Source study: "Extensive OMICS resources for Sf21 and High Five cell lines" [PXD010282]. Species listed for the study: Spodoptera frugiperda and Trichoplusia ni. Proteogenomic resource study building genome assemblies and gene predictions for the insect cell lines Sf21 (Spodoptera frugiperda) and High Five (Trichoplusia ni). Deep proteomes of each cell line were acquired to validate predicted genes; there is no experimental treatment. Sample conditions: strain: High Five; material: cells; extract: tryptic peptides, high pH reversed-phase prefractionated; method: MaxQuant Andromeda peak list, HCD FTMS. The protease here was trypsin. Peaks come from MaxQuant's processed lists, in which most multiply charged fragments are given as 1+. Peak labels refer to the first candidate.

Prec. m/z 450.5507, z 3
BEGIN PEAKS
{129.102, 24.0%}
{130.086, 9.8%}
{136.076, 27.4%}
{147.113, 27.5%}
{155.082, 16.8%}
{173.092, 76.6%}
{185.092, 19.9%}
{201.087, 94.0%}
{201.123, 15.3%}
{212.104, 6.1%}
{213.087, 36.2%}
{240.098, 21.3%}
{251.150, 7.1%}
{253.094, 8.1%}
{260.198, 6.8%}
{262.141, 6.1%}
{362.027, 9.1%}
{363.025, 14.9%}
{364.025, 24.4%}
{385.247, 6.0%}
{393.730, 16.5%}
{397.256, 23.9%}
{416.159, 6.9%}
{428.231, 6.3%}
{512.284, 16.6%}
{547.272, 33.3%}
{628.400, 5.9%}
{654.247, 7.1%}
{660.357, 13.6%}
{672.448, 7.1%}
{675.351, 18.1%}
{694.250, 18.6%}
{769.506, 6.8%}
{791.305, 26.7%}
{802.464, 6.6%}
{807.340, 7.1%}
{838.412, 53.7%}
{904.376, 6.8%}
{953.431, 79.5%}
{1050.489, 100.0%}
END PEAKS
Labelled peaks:
- 147.11: y1
- 260.20: y2
- 397.26: y3
- 512.28: y4
- 675.35: y5
- 838.41: y6
- 953.43: y7
- 1050.49: y8
- 201.09: b2
- 129.10: y1-H2O
- 130.09: y1-NH3
- 173.09: a2
- 185.09: internal PD-CO
- 213.09: internal PD
- 251.15: internal HI
- 253.09: internal DH
- 416.16: internal YDH
- 654.25: internal PDYYD
- 791.31: internal PDYYDH
- 136.08: Y immonium
Leading candidate: AEVPDYYDHIK - 0.99
Precursor error: +0.3 ppm
Backbone bonds with an ion: 9 of 10
Precursor neutral mass: 1348.630 Da
Residues the ladder does not order: A1-E2